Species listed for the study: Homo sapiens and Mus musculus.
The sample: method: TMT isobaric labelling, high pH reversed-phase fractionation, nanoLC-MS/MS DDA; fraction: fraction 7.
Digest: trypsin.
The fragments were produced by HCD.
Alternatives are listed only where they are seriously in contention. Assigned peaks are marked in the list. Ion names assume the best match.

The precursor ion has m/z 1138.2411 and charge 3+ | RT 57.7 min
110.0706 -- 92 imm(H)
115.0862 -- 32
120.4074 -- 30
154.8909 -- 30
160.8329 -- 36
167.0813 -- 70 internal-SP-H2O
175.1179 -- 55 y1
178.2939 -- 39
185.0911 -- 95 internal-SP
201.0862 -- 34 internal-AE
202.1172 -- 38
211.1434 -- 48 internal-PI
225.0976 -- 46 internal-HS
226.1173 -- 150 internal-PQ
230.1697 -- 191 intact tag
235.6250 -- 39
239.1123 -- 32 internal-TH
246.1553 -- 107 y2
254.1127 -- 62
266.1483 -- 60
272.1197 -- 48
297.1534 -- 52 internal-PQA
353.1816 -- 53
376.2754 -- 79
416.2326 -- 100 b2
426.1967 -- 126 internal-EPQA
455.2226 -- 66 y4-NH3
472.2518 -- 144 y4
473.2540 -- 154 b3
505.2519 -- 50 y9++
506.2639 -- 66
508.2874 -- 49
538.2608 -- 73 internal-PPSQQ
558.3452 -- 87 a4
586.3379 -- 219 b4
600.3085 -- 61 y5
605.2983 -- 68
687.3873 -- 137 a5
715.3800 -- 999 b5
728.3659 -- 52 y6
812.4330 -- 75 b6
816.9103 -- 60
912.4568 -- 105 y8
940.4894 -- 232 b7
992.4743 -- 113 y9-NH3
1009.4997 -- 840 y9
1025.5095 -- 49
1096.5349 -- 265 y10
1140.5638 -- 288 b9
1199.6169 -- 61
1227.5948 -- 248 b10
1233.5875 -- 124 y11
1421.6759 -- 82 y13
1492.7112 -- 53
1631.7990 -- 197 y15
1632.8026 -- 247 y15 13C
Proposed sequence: [+229.1629]-GEGLEPQAESPSVLGTPISTHSPPSQQPEAR [0.99]
Molecular formula: C143[13C]4H235N40[15N]O52
Monoisotopic mass: 3411.7109 Da
Explained intensity: 86%
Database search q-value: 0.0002
Organism: Mus musculus
Observed mass: 3411.701 Da